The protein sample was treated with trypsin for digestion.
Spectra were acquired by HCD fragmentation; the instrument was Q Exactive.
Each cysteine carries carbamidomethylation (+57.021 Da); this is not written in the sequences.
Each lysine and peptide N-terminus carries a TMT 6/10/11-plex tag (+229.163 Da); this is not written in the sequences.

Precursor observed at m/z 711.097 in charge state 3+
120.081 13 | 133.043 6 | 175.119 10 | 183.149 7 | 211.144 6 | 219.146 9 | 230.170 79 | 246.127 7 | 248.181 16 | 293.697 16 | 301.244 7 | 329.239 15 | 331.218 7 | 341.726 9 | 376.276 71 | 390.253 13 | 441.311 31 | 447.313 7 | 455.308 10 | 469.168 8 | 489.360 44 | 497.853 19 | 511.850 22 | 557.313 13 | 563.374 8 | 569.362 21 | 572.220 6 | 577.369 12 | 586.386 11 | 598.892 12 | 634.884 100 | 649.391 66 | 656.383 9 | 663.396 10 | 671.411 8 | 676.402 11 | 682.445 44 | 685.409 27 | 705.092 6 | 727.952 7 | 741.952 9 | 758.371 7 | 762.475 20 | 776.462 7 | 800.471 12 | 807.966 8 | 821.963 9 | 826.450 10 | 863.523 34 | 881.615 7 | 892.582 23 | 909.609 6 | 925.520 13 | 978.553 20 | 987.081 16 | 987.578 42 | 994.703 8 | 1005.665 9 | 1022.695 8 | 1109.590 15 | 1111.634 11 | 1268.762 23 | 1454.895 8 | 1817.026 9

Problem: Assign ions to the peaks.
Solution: {"376.28": "y(1)", "489.36": "y(2)", "649.39": "y(3)", "762.48": "y(4)", "863.52": "y(5)", "978.55": "y(6)", "1109.59": "y(7)", "329.24": "b(1)", "586.39": "b(3)", "293.70": "b(3)++", "909.61": "b(6)", "455.31": "b(6)++", "1022.70": "b(7)", "511.85": "b(7)++", "577.37": "b(8)++", "1268.76": "b(9)", "634.88": "b(9)++", "685.41": "b(10)++", "741.95": "b(11)++", "821.96": "b(12)++", "569.36": "b(3)-NH3", "682.45": "b(4)-NH3", "341.73": "b(4)-NH3++", "390.25": "b(5)-NH3++", "892.58": "b(6)-NH3", "1005.67": "b(7)-NH3", "676.40": "b(10)-H2O++", "301.24": "a(1)", "881.62": "a(6)", "994.70": "a(7)", "705.09": "p-H2O+++", "183.15": "internal-LP-CO", "211.14": "internal-LP", "133.04": "imm(C(cam))", "230.17": "intact tag"}

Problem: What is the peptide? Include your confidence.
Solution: VTRLPLLMDTLCLK (0.99)

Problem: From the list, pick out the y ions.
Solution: y1, y2, y3, y4, y5, y6 and y7.